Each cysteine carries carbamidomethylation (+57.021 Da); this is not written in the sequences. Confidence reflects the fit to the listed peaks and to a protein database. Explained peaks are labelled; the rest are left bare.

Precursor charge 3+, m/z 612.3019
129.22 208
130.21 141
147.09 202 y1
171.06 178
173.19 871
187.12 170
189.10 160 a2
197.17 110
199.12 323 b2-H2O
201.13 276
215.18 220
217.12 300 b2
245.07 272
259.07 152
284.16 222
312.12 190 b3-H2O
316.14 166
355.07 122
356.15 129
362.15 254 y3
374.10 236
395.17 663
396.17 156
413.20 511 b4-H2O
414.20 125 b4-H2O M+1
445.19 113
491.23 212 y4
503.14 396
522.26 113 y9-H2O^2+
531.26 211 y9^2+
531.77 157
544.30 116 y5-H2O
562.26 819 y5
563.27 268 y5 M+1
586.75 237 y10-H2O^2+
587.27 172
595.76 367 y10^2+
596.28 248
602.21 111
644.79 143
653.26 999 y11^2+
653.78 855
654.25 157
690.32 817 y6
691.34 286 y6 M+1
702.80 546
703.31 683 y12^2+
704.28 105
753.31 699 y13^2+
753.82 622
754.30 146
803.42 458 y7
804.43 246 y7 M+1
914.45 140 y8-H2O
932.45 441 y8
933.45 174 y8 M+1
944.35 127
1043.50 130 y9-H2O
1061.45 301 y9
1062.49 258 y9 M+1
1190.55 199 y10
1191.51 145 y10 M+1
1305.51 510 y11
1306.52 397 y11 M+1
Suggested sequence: ESITVDEEEIKAESQK
ID confidence: 99%
Other possibilities: nothing close
Mods: none | Formula: C76H127N19O33 | Calculated mass: 1833.8844 Da | Error: -0.3 ppm | Explained intensity: 58% | Bond coverage: 13 of 15 | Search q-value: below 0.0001 | Taxon: Trichodesmium erythraeum | Precursor neutral mass: 1833.884 Da | Residues whose order the peaks leave open: E1-S2, S14-Q15

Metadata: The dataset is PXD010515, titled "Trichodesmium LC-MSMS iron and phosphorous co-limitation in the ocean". The sample derives from Trichodesmium erythraeum IMS101. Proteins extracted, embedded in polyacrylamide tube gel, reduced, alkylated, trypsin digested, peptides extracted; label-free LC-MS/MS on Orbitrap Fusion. Sample details: strain: IMS101. Peptides were produced with trypsin as the protease. Data acquired on Orbitrap Fusion. The fragment scans are low resolution (about ±0.5 m/z).